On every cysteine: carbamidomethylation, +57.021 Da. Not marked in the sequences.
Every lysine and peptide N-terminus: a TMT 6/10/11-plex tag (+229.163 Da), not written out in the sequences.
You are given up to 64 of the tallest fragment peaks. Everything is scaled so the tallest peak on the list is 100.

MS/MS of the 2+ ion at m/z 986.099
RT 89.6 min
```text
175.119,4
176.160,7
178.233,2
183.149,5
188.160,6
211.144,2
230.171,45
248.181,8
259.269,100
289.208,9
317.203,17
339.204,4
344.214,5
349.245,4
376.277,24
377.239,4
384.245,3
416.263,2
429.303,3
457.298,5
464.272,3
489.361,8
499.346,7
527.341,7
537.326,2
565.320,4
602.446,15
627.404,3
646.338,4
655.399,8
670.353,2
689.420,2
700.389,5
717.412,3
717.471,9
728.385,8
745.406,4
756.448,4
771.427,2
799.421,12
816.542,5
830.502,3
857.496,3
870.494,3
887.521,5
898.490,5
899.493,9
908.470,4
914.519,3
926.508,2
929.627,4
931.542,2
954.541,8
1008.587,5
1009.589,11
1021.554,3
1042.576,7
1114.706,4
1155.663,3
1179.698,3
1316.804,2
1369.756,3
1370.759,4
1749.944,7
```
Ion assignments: 230.171 [intact tag] | 289.208 [a1] | 317.203 [b1] | 339.204 [internal PIQ] | 376.277 [y1] | 489.361 [y2] | 499.346 [a3] | 527.341 [b3] | 602.446 [y3] | 627.404 [a4] | 655.399 [b4] | 717.471 [y4] | 756.448 [b5] | 816.542 [y5] | 857.496 [b6] | 914.519 [b7] | 929.627 [y6] | 1042.576 [b8] | 1114.706 [y8] | 1155.663 [b9] | 1316.804 [y10] | 1369.756 [b11] | 1370.759 [b11 isotope]
Call: SPIQTTGQLVDLIK, probability 0.99
Formula: C83[13C]8H157N19[15N]2O26; Calculated mass: 1970.1818 Da; Matched intensity: 41%; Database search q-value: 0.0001; Protein: Ribosomal RNA small subunit methyltransferase H (rsmH, Q07876); Protein positions: 174-187; Observed mass: 1970.183 Da
Probably mixed in: FSTYAVPM(ox)IIGEIQR (2+), giving 175.119 [y1] | 416.263 [y3] | 464.272 [b2] | 565.320 [b3] | 728.385 [b4] | 799.421 [b5] | 898.490 [b6]

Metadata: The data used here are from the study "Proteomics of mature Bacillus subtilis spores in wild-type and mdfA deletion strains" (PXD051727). The origin of the sample is Bacillus subtilis PY79. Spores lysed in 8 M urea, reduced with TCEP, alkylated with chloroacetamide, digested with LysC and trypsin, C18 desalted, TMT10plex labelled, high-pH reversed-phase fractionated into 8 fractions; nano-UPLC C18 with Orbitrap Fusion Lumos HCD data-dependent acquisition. Sample details: strain: PY79; material: mature spores; extract: high pH reversed-phase peptide fraction; fraction: 6. The digestion used trypsin.